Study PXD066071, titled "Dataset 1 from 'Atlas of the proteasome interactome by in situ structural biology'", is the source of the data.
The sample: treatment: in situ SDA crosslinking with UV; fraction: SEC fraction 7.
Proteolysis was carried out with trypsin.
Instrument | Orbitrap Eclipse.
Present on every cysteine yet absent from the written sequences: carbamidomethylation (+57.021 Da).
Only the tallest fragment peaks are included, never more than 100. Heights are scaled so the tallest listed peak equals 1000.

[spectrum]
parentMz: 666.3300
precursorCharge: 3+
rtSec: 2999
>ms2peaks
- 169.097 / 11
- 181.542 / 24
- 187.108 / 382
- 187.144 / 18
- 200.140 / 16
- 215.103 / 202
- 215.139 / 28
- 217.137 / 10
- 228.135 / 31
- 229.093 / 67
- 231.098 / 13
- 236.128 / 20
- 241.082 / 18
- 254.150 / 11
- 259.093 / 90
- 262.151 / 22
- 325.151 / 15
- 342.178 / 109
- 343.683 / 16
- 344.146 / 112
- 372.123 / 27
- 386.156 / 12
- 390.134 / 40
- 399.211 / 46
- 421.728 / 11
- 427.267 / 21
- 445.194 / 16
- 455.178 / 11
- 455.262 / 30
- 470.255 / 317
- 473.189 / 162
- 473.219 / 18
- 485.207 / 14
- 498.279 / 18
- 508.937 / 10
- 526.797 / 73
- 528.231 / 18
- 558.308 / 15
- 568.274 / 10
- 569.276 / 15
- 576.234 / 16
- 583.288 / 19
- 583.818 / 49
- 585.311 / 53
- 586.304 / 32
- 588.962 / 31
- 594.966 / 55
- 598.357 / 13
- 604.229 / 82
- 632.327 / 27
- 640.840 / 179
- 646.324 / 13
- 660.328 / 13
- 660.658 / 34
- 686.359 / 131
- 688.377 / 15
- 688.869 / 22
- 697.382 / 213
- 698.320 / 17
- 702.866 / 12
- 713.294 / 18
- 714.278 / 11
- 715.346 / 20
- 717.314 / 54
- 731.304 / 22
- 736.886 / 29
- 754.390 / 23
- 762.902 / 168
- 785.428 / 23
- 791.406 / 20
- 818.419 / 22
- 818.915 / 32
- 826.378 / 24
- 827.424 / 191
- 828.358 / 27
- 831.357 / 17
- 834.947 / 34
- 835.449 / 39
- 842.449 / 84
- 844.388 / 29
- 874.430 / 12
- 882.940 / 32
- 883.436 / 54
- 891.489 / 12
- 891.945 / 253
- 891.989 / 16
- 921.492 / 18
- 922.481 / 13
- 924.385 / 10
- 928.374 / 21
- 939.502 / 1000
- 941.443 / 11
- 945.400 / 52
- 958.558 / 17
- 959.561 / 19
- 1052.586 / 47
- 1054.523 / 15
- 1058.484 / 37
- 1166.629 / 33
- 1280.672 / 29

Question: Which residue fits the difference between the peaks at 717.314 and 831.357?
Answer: The spacing of 114.043 matches asparagine (N), whose residue mass is 114.043.

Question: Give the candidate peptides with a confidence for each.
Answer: DVEEMLNNLPGVTSVHSR
Chance of being right: 0.99

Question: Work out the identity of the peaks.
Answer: y9 939.502 | a2 187.108 | y9^2+ 470.255 | y16^2+ 891.945 | y13^2+ 697.382 | b2 215.103 | y15^2+ 827.424 | y12^2+ 640.840 | y14^2+ 762.902 | b4 473.189 | y6 686.359 | b3 344.146 | internal-LNN 342.178 | internal-EE 259.093 | y8 842.449 | b5 604.229 | y10^2+ 526.797 | internal-NN 229.093 | y16^3+ 594.966 | b6 717.314 | y16-NH3^2+ 883.436 | y5 585.311 | b8 945.400 | y11^2+ 583.818 | y10 1052.586 | y3 399.211 | internal-EEM 390.134 | b9 1058.484 | precursor-NH3^3+ 660.658 | y11 1166.629 | y16-H2O^2+ 882.940 | y15-NH3^2+ 818.915 | internal-LN 228.135 | internal-LNNL 455.262 | y12 1280.672 | internal-EEM-H2O 372.123 | y12-NH3^2+ 632.327 | y14-NH3^2+ 754.390 | y7 785.428 | y13-NH3^2+ 688.869 | y2 262.151 | y15-H2O^2+ 818.419 | b8-NH3 928.374 | y9-H2O 921.492 | internal-EE-H2O 241.082 | internal-MLNN 473.219 | y4 498.279 | b7 831.357 | a5 576.234 | a4 445.194 | y6^2+ 343.683 | internal-LN-CO 200.140 | y13-H2O^2+ 688.377 | y9-NH3 922.481 | precursor-H2O^3+ 660.328 | internal-EE-CO 231.098 | internal-PGV 254.150 | b4-H2O 455.178 | y8^2+ 421.728